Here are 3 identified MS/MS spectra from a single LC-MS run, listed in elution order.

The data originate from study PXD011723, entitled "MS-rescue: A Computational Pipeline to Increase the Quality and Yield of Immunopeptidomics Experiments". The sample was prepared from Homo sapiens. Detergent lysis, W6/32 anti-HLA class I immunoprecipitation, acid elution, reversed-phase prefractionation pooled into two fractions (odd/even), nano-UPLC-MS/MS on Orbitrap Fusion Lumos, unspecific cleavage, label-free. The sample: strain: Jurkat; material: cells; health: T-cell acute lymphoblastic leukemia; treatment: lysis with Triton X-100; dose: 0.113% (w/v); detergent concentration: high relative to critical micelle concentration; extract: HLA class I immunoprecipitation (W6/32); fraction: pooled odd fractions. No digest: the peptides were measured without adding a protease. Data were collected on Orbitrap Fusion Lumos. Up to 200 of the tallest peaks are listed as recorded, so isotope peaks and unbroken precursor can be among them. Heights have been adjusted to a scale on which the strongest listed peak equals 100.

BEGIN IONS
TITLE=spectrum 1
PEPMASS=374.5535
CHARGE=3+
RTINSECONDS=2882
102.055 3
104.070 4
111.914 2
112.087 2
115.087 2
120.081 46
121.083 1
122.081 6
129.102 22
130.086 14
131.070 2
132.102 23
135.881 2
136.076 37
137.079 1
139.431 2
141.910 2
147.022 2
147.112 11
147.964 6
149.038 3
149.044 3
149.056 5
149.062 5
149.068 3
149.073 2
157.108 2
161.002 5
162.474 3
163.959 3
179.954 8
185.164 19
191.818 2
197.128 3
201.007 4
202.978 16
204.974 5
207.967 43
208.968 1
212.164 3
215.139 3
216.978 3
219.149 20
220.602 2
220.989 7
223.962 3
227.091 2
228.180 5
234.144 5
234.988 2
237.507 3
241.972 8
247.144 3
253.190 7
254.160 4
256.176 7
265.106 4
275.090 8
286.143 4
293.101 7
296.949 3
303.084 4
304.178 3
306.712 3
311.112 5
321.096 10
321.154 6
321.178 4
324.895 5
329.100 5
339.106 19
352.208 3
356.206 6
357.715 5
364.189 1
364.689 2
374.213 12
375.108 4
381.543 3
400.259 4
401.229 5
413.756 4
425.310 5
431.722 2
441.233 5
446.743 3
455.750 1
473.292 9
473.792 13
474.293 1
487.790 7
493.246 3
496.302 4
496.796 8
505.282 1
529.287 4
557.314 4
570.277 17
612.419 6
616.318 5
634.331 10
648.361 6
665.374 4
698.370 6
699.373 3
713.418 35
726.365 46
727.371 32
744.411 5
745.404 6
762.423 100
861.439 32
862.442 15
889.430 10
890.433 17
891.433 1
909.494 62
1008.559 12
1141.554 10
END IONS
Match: IVFPRQFSK (confidence 0.99)
Cleavages seen: 6 of 8
Precursor neutral mass: 1120.639 Da
Fragment assignments:
y1 147.112
y2 234.144
y5 665.374
y6 762.423
y7 909.494
y8 1008.559
y1-H2O 129.102
y1-NH3 130.086
y3-NH3 364.189
y6-H2O 744.411
y6-NH3 745.404
a2 185.164
int FPR 401.229
int FPRQ 529.287
int PRQFS 616.318
immonium R-NH3 112.087
immonium F 120.081
immonium F isotope 121.083
Another precursor seems to contribute: FRHEVGYVL [z=3] - y1 132.102, b2 304.178, b3 441.233, b4 570.277, b6 726.365, b7 889.430

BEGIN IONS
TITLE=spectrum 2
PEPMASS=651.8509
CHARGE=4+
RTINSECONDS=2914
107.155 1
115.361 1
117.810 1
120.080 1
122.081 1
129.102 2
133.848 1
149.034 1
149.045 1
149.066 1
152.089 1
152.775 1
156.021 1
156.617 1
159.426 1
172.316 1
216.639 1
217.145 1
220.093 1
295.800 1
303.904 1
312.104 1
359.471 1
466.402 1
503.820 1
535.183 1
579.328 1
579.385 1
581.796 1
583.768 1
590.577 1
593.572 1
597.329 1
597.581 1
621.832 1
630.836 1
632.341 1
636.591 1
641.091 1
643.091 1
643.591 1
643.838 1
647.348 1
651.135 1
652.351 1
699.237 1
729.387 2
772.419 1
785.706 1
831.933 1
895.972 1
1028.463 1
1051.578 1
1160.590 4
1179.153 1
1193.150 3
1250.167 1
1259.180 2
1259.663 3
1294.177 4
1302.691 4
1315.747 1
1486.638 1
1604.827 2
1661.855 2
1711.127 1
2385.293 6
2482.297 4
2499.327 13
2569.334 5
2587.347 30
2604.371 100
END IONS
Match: (pyro)-QYNRRFVNVVPTFGKKKGPNANS (confidence 0.90)
Cleavages seen: 8 of 22
Precursor neutral mass: 2603.374 Da
Fragment assignments:
y2 220.093
b9 1160.590
b10 1259.663
b12^2+ 729.387
b13 1604.827
b14 1661.855
b15^3+ 597.329
b21 2385.293
b21^2+ 1193.150
b22 2499.327
b22^2+ 1250.167
b10-NH3^2+ 621.832
b22-NH3 2482.297
precursor-H2O^4+ 647.348
precursor^2+ 1302.691
precursor 2604.371
immonium F 120.080

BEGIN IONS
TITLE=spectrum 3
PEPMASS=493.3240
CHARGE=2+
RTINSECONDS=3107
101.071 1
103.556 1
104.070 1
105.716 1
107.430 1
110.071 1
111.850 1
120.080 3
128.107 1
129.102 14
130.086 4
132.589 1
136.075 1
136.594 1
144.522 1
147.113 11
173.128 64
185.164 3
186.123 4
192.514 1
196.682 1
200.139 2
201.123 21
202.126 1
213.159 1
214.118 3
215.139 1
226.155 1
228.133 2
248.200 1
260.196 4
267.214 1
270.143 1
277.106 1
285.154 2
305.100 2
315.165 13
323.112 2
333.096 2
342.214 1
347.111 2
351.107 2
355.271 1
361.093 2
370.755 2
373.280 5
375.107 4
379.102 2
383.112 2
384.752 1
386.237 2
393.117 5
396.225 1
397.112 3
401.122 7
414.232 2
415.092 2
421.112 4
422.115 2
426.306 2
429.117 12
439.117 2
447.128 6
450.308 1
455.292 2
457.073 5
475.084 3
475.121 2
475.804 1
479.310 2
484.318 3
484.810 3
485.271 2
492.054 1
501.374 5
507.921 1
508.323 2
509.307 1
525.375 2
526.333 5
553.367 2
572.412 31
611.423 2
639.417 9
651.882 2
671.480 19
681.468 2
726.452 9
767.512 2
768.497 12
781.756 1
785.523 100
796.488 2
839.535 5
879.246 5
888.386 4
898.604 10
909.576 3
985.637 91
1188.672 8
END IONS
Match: SLNVAKLLK (confidence 0.99)
Cleavages seen: 8 of 8
Precursor neutral mass: 984.633 Da
Fragment assignments:
y1 147.113
y2 260.196
y3 373.280
y4 501.374
y5 572.412
y6 671.480
y7 785.523
y8 898.604
b2 201.123
b3 315.165
b4 414.232
b5 485.271
b7 726.452
b8 839.535
y1-H2O 129.102
y1-NH3 130.086
y3-H2O 355.271
y7-NH3 768.497
y7-NH3^2+ 384.752
b4-H2O 396.225
a2 173.128
a4 386.237
precursor-H2O^2+ 484.318
precursor-NH3^2+ 484.810
precursor 985.637
int NV-CO 186.123
int AK 200.139
int NV 214.118
int LN 228.133
int NVA 285.154
int AKLL 426.306
b2 isotope 202.126